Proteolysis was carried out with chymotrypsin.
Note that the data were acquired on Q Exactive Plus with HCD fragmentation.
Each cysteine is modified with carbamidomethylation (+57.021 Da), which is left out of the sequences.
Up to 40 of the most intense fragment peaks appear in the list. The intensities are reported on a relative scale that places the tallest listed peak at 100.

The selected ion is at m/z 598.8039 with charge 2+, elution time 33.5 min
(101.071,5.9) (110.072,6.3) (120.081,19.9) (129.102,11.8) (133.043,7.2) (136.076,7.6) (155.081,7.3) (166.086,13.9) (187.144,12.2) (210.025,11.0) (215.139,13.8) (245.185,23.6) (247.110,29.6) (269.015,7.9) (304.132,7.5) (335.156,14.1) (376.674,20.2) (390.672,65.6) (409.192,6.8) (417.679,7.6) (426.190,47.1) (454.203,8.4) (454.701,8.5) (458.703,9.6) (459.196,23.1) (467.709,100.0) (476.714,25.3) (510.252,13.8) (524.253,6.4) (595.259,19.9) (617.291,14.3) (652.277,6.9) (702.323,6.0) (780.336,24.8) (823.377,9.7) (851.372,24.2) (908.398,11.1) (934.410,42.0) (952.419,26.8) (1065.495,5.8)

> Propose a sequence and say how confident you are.
RHDADGQATLL [99%]

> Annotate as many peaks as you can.
101.071 is Q immonium; 110.072 is H immonium; 187.144 is int(TL-CO); 215.139 is int(TL); 245.185 is y2; 390.672 is b7²⁺; 409.192 is b3; 417.679 is b8-NH3²⁺; 426.190 is b8²⁺; 467.709 is b9-H2O²⁺; 476.714 is b9²⁺; 524.253 is b10-H2O²⁺; 595.259 is b5; 652.277 is b6; 780.336 is b7; 823.377 is a8; 851.372 is b8; 934.410 is b9-H2O; 952.419 is b9; 1065.495 is b10

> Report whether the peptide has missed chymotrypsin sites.
1 altogether: after L10.

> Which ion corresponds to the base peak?
m/z 467.709 represents b9-H2O²⁺, namely the first 9 residues (RHDADGQAT), charge 2+ after loss of water.

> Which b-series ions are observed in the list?
b3, b5, b6, b7, b8, b9 and b10.